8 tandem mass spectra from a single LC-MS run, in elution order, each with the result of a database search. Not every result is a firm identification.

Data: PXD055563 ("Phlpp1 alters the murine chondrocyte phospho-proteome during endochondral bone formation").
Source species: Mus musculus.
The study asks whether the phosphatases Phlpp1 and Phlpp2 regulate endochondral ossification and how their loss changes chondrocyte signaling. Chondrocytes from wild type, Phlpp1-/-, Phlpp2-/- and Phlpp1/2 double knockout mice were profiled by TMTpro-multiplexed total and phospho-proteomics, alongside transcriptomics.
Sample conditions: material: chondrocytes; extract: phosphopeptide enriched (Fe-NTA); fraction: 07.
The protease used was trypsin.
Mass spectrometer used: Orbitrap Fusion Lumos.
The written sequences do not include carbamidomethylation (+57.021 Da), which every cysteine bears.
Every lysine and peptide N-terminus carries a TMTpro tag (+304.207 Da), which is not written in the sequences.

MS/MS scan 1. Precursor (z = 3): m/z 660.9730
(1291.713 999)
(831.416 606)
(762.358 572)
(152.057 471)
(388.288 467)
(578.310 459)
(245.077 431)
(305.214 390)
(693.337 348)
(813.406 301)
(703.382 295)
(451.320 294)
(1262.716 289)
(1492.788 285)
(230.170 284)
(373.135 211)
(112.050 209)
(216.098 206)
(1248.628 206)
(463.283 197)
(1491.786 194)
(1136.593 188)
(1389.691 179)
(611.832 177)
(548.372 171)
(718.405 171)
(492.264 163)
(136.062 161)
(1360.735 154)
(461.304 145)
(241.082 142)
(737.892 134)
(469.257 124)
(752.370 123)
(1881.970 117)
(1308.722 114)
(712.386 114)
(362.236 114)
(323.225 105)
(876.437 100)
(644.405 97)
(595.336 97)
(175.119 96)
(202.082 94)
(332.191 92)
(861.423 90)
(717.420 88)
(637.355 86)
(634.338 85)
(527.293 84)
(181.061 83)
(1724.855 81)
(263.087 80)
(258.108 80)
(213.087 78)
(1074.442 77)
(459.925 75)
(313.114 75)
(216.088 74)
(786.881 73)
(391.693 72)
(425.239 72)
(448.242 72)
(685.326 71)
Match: GTDDS[Phospho]PKNSQED, probability 99%
Modified residues: phosphorylation on S5
Fragment assignments: 263.087: y2; 362.236: b1; 463.283: b2; 578.310: b3; 693.337: b4; 1389.691: b7; 752.370: b8²⁺; 245.077: y2-H2O; 373.135: y3-H2O; 762.358: b5-H3PO4; 1291.713: b7-H3PO4; 703.382: b8-H3PO4²⁺; 1492.788: b9-H3PO4; 786.881: b9-H2O²⁺; 644.405: int PKN; 305.214: whole tag

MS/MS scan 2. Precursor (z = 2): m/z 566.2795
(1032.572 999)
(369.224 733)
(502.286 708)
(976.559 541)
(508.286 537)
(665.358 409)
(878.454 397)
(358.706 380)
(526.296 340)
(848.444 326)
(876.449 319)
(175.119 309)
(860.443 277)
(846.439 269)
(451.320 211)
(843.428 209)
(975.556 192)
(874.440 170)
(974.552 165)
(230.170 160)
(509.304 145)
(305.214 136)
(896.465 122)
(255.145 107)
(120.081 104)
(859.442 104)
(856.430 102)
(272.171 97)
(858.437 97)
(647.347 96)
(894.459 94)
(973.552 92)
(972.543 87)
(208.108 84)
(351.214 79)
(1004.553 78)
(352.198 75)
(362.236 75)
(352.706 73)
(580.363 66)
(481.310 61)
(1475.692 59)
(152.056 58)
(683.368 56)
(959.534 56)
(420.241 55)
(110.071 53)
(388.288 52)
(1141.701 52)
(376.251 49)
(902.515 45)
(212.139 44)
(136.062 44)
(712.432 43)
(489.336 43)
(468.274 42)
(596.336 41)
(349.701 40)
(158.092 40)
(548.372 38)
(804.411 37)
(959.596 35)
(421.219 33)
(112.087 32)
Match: GFSS[Phospho]PPR, probability 99%
Modified residues: phosphorylation on S4
Fragment assignments: 175.119: y1; 272.171: y2; 369.224: y3; 362.236: b1; 509.304: b2; 596.336: b3; 158.092: y1-NH3; 255.145: y2-NH3; 351.214: y3-H2O; 352.198: y3-NH3; 665.358: b4-H3PO4; 481.310: a2; 112.087: Imm-R-NH3; 120.081: Imm-F; 305.214: whole tag

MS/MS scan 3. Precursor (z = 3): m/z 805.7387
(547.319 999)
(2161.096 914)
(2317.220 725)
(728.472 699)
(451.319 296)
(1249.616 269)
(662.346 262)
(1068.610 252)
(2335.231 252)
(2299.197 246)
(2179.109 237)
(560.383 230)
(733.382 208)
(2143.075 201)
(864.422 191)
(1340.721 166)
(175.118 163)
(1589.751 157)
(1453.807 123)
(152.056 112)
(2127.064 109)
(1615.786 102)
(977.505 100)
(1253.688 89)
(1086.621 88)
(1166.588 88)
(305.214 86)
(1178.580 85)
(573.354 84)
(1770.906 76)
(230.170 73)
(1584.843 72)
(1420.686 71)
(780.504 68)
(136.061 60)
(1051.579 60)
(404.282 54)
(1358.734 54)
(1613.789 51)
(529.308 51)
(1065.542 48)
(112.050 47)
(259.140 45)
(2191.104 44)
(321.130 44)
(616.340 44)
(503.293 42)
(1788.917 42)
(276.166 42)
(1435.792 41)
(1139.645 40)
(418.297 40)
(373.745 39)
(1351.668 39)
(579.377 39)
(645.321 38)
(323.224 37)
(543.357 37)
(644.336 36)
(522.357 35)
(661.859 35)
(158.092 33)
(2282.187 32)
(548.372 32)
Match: VRVSPQDANS[Phospho]LMAN[Deamidated]GTLTR, probability 90%
Modified residues: phosphorylation on S10 and deamidation on N14
Fragment assignments: 175.118: y1; 276.166: y2; 547.319: y5; 662.346: y6; 733.382: y7; 864.422: y8; 977.505: y9; 404.282: b1; 560.383: b2; 373.745: b4²⁺; 1086.621: b7; 158.092: y1-NH3; 259.140: y2-NH3; 529.308: y5-H2O; 644.336: y6-H2O; 645.321: y6-NH3; 543.357: b2-NH3; 728.472: b4-H2O; 1068.610: b7-H2O; 1139.645: b8-H2O; 1253.688: b9-H2O; 1340.721: b10-H3PO4; 1420.686: b10-H2O; 1453.807: b11-H3PO4; 1584.843: b12-H3PO4; 1770.906: b14-H3PO4; 305.214: whole tag

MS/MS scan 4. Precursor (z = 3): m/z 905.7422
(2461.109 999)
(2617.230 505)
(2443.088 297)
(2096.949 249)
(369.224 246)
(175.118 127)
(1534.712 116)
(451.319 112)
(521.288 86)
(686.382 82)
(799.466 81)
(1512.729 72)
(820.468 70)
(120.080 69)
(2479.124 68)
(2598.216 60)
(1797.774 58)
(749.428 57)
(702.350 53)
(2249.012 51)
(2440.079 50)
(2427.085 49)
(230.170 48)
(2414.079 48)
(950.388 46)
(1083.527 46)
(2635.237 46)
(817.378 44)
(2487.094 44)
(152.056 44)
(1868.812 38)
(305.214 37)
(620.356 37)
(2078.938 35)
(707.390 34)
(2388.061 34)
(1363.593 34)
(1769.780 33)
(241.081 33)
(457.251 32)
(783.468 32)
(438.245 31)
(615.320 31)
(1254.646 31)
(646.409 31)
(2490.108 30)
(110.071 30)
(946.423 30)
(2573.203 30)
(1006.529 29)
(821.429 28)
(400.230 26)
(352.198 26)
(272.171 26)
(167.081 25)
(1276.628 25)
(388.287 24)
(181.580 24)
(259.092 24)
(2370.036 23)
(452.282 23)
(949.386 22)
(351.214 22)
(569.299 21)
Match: FSFLASDT[Phospho]EEEEEN[Deamidated]SSAGPGAR, probability 80%
Fragment assignments: 175.118: y1; 400.230: y4; 457.251: y5; 615.320: y7; 702.350: y8; 817.378: y9; 946.423: y10; 452.282: b1; 686.382: b3; 799.466: b4; 2443.088: b21-H3PO4; 120.080: Imm-F; 305.214: whole tag

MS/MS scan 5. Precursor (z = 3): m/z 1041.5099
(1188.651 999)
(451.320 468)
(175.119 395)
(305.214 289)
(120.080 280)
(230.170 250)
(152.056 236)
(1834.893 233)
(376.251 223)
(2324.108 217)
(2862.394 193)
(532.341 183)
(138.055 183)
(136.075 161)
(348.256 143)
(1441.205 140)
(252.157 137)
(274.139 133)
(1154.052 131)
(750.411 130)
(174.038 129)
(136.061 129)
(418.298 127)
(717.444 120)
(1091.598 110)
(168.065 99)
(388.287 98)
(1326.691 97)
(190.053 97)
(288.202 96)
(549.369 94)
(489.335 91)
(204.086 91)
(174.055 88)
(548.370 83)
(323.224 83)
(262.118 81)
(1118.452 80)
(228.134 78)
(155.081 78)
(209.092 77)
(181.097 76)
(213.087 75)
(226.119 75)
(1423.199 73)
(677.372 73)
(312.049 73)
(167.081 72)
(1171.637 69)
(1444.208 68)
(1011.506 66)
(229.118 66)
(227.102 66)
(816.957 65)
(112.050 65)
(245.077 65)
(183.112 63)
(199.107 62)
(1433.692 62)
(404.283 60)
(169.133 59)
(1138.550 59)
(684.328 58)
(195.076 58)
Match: ALLDSSENCDRLSS[Phospho]PPGLFGAFNIR with an M+2 precursor, probability 35% or ALLDS[Phospho]SENCDRLSSPPGLFGAFNIR with an M+2 precursor, probability 30% or ALLDSS[Phospho]ENCDRLSSPPGLFGAFNIR with an M+2 precursor, probability 20%
The peaks do not settle the modification site.
Fragment assignments (first sequence): 175.119: y1; 288.202: y2; 677.372: y6; 1091.598: y10; 1188.651: y11; 376.251: b1; 489.335: b2; 717.444: b4; 1834.893: b14-H3PO4; 348.256: a1; 120.080: Imm-F; 305.214: whole tag

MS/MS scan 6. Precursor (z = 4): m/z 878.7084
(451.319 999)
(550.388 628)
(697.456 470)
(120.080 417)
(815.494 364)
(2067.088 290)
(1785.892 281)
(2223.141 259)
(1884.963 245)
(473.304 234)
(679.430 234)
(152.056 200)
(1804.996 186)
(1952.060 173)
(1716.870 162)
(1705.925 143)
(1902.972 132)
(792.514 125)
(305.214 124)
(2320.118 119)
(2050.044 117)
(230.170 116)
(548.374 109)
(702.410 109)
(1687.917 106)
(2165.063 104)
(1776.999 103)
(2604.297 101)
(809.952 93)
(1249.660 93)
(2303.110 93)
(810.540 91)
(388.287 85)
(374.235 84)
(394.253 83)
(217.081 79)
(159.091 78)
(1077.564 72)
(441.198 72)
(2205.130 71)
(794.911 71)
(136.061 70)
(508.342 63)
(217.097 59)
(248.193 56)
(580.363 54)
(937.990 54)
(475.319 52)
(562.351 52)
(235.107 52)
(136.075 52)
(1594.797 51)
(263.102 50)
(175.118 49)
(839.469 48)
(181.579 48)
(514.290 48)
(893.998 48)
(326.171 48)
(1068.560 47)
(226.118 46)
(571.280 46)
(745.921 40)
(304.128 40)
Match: SVPNT[Phospho]PLRPNQQSVFN[Deamidated]SSFSELFVK, probability 90%
Modified residues: phosphorylation on T5 and deamidation on N16
Fragment assignments: 451.319: y1; 550.388: y2; 697.456: y3; 810.540: y4; 702.410: b4; 1249.660: b8; 794.911: b11²⁺; 1716.870: b12; 1902.972: b14; 2050.044: b15; 2165.063: b16; 473.304: b2-H2O; 745.921: b11-H3PO4²⁺; 809.952: b12-H3PO4²⁺; 1705.925: b13-H3PO4; 1785.892: b13-H2O; 1804.996: b14-H3PO4; 1884.963: b14-H2O; 1952.060: b15-H3PO4; 2067.088: b16-H3PO4; 1077.564: b17-H3PO4²⁺; 2604.297: b21-H3PO4; 217.081: int SE; 217.097: int SF-H2O; 235.107: int SF; 263.102: int FN[Deamidated]; 120.080: Imm-F; 305.214: whole tag

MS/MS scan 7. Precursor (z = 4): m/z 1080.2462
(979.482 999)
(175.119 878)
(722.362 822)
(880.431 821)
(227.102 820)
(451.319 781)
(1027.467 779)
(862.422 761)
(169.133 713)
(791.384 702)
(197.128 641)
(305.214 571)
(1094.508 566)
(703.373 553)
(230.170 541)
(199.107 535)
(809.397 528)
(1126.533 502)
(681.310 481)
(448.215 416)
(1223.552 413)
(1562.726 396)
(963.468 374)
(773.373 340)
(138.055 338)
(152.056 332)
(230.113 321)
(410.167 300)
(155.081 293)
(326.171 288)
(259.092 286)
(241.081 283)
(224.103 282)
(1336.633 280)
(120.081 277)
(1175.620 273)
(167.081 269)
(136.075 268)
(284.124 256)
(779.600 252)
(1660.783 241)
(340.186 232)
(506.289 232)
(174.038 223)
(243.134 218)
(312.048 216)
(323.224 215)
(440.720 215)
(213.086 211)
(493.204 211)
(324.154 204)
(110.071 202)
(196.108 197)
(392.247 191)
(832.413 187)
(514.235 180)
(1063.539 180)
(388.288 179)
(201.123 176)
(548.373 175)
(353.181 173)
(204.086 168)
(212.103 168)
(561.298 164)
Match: SNTDSAM[Oxidation]VLEEGS[Phospho]PGETQVPVEPPELEDFEAALGTDR with an M+1 precursor, probability 80% or SNTDSAM[Oxidation]VLEEGSPGET[Phospho]QVPVEPPELEDFEAALGTDR with an M+1 precursor, probability 5%
The peaks do not settle the modification site.
Fragment assignments (first sequence): 175.119: y1; 448.215: y4; 561.298: y5; 703.373: y7; 832.413: y8; 979.482: y9; 1094.508: y10; 1223.552: y11; 1336.633: y12; 1562.726: y14; 392.247: b1; 506.289: b2; 722.362: b4; 809.397: b5; 880.431: b6; 1027.467: b7; 1126.533: b8; 791.384: b5-H2O; 862.422: b6-H2O; 963.468: b7-CH4SO; 1175.620: b9-CH4SO; 155.081: int PG; 169.133: int VP-CO; 197.128: int VP; 199.107: int EP-CO; 212.103: int TQ-H2O; 227.102: int EP; 230.113: int TQ; 241.081: int EE-H2O; 243.134: int LE; 259.092: int EE; 284.124: int PGE; 324.154: int EPP; 326.171: int PVE; 340.186: int PEL; 681.310: int PPELED; 120.081: Imm-F; 305.214: whole tag

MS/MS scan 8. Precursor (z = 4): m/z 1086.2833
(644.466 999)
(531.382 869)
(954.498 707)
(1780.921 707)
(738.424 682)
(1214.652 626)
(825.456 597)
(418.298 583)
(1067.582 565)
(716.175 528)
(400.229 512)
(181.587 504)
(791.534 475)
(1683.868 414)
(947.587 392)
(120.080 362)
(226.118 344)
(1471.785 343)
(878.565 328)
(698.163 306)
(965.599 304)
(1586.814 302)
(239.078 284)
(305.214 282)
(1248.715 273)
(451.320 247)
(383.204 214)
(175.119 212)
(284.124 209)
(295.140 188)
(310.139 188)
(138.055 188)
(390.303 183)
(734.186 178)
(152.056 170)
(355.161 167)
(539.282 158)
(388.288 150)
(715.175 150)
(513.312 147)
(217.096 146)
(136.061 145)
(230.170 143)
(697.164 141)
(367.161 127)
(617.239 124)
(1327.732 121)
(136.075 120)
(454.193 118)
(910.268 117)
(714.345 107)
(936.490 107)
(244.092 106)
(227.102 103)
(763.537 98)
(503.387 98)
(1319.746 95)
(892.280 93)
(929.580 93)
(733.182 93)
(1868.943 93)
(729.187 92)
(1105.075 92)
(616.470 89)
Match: LLLFSSPGEAPNT[Phospho]PSSSEEFSPPN[Deamidated]GSLFIESPQLPQR, probability 90%
Modified residues: phosphorylation on T13 and deamidation on N24
Fragment assignments: 175.119: y1; 400.229: y3; 513.312: y4; 738.424: y6; 825.456: y7; 954.498: y8; 1067.582: y9; 1214.652: y10; 1327.732: y11; 1471.785: y13; 1586.814: y14; 1683.868: y15; 1780.921: y16; 418.298: b1; 531.382: b2; 644.466: b3; 791.534: b4; 878.565: b5; 965.599: b6; 1248.715: b9; 1319.746: b10; 383.204: y3-NH3; 936.490: y8-H2O; 947.587: b6-H2O; 390.303: a1; 503.387: a2; 616.470: a3; 763.537: a4; 226.118: int PQ; 284.124: int PGE; 310.139: int PPN[Deamidated]; 355.161: int PGEA; 367.161: int PPN[Deamidated]G; 454.193: int PPN[Deamidated]GS; 617.239: int PSSSEE; 120.080: Imm-F; 305.214: whole tag